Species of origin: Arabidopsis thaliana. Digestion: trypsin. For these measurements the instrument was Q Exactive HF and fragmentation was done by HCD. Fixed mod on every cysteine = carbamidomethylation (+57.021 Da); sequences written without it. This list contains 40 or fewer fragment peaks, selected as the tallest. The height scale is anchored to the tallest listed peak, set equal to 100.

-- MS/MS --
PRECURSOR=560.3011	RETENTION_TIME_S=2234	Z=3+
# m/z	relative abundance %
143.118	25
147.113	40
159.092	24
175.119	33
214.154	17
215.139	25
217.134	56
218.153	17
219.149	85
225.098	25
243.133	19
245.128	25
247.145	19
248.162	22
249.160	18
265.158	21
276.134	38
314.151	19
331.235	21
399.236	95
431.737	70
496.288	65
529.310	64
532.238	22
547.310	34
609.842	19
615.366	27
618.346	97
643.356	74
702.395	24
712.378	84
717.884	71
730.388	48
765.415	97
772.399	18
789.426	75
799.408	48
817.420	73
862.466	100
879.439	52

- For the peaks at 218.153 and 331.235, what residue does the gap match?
  The gap is 113.082, which matches leucine or isoleucine (L/I), residue mass 113.084.

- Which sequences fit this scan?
  RIEPFSSPFATDLAK
Match confidence: 99%

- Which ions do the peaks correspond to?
  147.113	y1
218.153	y2
331.235	y3
547.310	y5
618.346	y6
765.415	y7
862.466	y8
431.737	y8 2+
399.236	b3
496.288	b4
643.356	b5
730.388	b6
817.420	b7
712.378	b6-H2O
799.408	b7-H2O
615.366	a5
702.395	a6
789.426	a7
215.139	int. IE-CO
217.134	int. PF-CO
243.133	int. IE
245.128	int. PF
532.238	int. PFATD